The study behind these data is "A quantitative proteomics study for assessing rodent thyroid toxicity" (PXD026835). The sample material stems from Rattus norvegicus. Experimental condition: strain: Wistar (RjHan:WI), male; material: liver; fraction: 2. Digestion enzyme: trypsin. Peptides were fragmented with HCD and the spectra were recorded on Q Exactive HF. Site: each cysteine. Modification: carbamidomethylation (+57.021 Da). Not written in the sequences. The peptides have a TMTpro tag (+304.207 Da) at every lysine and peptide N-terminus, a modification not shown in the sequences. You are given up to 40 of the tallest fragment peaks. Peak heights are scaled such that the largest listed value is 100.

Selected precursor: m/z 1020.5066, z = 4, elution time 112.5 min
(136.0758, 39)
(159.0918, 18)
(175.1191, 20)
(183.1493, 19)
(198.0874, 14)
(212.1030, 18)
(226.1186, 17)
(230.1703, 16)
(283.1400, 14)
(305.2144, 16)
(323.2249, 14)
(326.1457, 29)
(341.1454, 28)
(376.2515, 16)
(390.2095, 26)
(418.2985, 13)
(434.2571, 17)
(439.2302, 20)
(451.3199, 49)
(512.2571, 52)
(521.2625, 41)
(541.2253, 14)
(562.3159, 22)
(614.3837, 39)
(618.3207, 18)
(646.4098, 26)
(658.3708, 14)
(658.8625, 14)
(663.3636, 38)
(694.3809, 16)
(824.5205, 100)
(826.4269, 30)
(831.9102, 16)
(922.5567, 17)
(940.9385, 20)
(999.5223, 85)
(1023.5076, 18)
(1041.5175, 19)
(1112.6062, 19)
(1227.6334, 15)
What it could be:
1) EQTYNTLLCPQDAELQENWTLDLPANVVEGSAR	high, 90%
Formula: C170[13C]7H277N45[15N]2O61S
Matched intensity: 44%
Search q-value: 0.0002
Neutral mass: 4077.997 Da
Residues whose order the peaks leave open: N5-T6, L7-L21, P24-V27, V28-E29, G30-A32
Marked peaks: 999.5223: y10, 136.0758: Imm-Y, 663.3636: b3, 826.4269: b4, 341.1454: int PQD, 390.2095: y4, 562.3159: b2, 175.1191: y1, 1041.5175: b6, 1112.6062: y11, 1023.5076: b6-H2O, 159.0918: Imm-W, 618.3207: y6, 434.2571: b1, 305.2144: whole tag, 1227.6334: y12, 283.1400: int PAN, 541.2253: int PQDAE